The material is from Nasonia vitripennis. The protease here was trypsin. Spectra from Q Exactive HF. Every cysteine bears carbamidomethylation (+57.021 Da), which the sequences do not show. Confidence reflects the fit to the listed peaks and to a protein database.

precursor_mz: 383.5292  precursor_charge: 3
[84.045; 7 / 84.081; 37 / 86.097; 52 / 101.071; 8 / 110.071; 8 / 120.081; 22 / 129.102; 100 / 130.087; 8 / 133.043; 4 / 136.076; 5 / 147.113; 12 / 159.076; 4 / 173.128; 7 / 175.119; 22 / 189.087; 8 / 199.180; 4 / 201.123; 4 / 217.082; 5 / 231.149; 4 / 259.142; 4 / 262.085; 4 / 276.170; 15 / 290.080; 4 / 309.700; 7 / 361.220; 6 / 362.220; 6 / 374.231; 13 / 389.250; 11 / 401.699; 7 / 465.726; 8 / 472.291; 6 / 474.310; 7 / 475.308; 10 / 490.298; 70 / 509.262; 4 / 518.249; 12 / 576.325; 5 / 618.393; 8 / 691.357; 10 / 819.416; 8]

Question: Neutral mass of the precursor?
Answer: The calculation (m/z − 1.00728) × 3 returns 1147.566 Da.

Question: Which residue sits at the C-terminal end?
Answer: Arginine, written R.

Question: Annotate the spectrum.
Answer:
mz,ion
175.119,y1
576.325,y4
691.357,y5
819.416,y6
518.249,y8^2
201.123,b2
401.699,y6-NH3^2
465.726,y7-H2O^2
173.128,a2
84.045,immonium E-H2O
84.081,immonium K-NH3
86.097,immonium L/I
101.071,immonium Q
133.043,immonium C(cam)

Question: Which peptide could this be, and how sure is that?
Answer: LSEQDCIKR (prob. 0.99)

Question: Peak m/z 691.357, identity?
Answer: m/z: 691.357 | Ion: y5 | Description: the last 5 residues (DCIKR), charge 1+

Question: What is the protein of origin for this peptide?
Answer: Nucleoprotein TPR (A0A7M7PX75), residues 906 to 914; number of other genes with the same peptide: 3.

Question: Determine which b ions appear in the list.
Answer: b2.

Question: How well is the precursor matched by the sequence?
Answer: The calculated m/z is 383.5291, so the error is +0.2 ppm.